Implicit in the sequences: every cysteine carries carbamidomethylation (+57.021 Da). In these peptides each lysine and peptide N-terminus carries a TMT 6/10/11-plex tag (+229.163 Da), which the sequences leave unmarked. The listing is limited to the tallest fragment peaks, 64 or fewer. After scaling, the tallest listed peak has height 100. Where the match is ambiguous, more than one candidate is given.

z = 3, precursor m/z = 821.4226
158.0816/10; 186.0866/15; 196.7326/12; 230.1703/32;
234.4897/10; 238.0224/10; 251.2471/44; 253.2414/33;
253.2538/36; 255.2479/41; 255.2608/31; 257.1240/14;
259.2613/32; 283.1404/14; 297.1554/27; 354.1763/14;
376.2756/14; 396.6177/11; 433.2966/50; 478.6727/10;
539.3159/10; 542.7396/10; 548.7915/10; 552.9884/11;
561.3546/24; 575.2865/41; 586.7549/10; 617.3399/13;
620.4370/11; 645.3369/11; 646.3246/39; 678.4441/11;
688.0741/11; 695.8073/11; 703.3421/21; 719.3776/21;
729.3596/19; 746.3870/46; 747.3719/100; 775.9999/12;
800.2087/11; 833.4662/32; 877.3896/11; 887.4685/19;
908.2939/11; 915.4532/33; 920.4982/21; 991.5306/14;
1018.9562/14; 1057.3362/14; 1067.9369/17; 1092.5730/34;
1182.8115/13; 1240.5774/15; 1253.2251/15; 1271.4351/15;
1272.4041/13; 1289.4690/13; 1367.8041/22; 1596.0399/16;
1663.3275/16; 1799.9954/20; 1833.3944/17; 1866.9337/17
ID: ETN[Deamidated]ATPAQGAAQTASSGQQGK (confidence 0.95)
Mods: deamidation on N3
Elemental formula: C95[13C]8H170N28[15N]2O39
Share of listed intensity explained: 41%
Source protein: Uncharacterized protein (MGAL_10B064973, A0A8B6EXX4)
Residues: 8-28
Measured neutral mass: 2461.246 Da
Residues the ladder does not order: E1-N3, P6-A7, Q8-Q12, S16-Q18
Annotation:
376.28	y1
433.30	y2
561.35	y3
833.47	y6
920.50	y7
991.53	y8
1092.57	y9
575.29	b3
646.32	b4
747.37	b5
915.45	b7
729.36	b5-H2O
719.38	a5
887.47	a7
257.12	int AQG
297.16	int PAQ
354.18	int PAQG
230.17	tag ion

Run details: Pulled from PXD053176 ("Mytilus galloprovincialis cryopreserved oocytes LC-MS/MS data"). The sample was taken from Mytilus galloprovincialis. Conditions of this sample: material: oocytes; multiplexed conditions: seawater control, DMSO 1.5 M, ethylene glycol 1.5 M, each cryoprotectant with flash freezing or monitored slow freezing; fraction: 2. The protease used was trypsin. Spectra from LTQ Orbitrap Elite.